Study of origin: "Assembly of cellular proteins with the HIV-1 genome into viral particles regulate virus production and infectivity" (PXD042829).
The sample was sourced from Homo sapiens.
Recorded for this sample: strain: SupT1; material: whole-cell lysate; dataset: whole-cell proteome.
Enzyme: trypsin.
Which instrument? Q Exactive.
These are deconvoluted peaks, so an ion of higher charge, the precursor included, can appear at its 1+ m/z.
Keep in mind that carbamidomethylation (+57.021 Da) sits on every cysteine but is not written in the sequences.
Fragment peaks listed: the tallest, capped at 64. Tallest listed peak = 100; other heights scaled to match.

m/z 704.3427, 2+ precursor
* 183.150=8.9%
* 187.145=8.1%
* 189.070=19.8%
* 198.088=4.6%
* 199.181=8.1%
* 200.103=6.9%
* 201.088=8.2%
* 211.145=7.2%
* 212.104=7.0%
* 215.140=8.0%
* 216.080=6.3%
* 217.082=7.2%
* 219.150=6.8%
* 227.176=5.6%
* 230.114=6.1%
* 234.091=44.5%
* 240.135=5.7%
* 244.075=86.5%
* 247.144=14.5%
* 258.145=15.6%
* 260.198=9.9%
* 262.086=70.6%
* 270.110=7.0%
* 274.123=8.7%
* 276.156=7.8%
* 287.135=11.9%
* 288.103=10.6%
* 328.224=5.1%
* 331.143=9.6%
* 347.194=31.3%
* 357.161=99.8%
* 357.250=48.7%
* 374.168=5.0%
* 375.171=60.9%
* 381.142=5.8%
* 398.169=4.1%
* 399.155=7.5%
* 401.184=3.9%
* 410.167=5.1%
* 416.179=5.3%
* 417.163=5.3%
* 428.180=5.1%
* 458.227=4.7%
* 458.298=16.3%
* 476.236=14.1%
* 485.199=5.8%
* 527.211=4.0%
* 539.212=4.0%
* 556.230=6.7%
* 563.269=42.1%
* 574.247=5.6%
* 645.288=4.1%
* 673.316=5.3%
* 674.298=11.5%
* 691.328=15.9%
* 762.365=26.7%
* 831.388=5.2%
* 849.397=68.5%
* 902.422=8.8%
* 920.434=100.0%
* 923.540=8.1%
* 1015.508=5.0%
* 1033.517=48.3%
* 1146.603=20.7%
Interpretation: CTLLASAQSEAEK
How sure: secure, 99%
Next best: n/a
Calculated mass: 1406.6711 Da | Precursor mass error: -0.2 ppm | Bonds covered: 10 of 12 | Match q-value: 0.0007 | Species: Homo sapiens | Specificity: one end was not made by the enzyme
Matched peaks:
- 187.145: internal TL-CO
- 199.181: internal LL-CO
- 200.103: internal AQ
- 201.088: internal EA
- 212.104: internal ASA-H2O
- 215.140: internal TL
- 217.082: internal SE
- 227.176: internal LL
- 230.114: internal ASA
- 234.091: a2+
- 244.075: b2-H2O+
- 258.145: y2-H2O+
- 262.086: b2+
- 276.156: y2+
- 287.135: internal SAQ
- 328.224: internal TLL
- 347.194: y3+
- 357.161: b3-H2O+
- 374.168: internal SAQS
- 375.171: b3+
- 416.179: internal AQSE
- 417.163: internal SEAE
- 458.227: y4-H2O+
- 476.236: y4+
- 563.269: y5+
- 673.316: y6-H2O+
- 674.298: y6-NH3+
- 691.328: y6+
- 762.365: y7+
- 831.388: y8-H2O+
- 849.397: y8+
- 902.422: y9-H2O+
- 920.434: y9+
- 1015.508: y10-H2O+
- 1033.517: y10+
- 1146.603: y11+